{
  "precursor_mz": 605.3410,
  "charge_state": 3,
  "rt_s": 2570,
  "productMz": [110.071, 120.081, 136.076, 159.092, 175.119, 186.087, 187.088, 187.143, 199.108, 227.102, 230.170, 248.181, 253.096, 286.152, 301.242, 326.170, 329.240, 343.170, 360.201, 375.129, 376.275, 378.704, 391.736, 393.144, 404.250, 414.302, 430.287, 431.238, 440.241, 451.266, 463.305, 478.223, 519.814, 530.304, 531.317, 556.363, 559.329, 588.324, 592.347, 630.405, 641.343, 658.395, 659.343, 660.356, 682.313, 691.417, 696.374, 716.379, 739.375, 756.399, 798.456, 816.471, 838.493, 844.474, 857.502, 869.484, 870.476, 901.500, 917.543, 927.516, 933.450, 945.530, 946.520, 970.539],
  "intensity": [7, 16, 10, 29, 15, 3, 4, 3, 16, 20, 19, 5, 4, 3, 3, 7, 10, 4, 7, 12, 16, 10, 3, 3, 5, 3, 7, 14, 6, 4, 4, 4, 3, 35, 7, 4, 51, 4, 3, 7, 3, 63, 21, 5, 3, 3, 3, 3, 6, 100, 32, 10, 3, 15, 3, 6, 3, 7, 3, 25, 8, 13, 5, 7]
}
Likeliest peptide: (+229.16)-VTEVWTLPQ(+0.98)VAGQR
Conf.: 99%
PTMs: a TMT 6/10/11-plex tag on the N-terminus and deamidation on Q9
Theoretical neutral mass: 1812.9937 Da
Mass error: +4.1 ppm
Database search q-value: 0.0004
Protein's organism: Homo sapiens
Residues whose order the peaks leave open: G12-Q13
Ion assignments: 756.40 [y7] | 658.40 [b4] | 559.33 [b3] | 530.30 [y5] | 159.09 [imm W] | 927.52 [b6-H2O] | 659.34 [y6] | 227.10 [int(PQ(+0.98))] | 230.17 [whole tag] | 199.11 [int(PQ(+0.98)-CO)] | 844.47 [b5] | 175.12 [y1] | 431.24 [y4] | 945.53 [b6] | 329.24 [b1] | 378.70 [y7++] | 360.20 [y3] | 326.17 [int(PQ(+0.98)V)] | 430.29 [b2] | 630.41 [a4] | 970.54 [y9] | 869.48 [y8] | 739.38 [y7-NH3] | 343.17 [y3-NH3] | 286.15 [y2-NH3] | 301.24 [a1] | 186.09 [int(GQ)]

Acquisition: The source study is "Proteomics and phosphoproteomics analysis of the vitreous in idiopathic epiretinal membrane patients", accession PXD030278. This one is from Homo sapiens. Sample details: material: vitreous humor. Digestion enzyme: trypsin. Spectra were acquired by HCD fragmentation; the instrument was Orbitrap Exploris 480.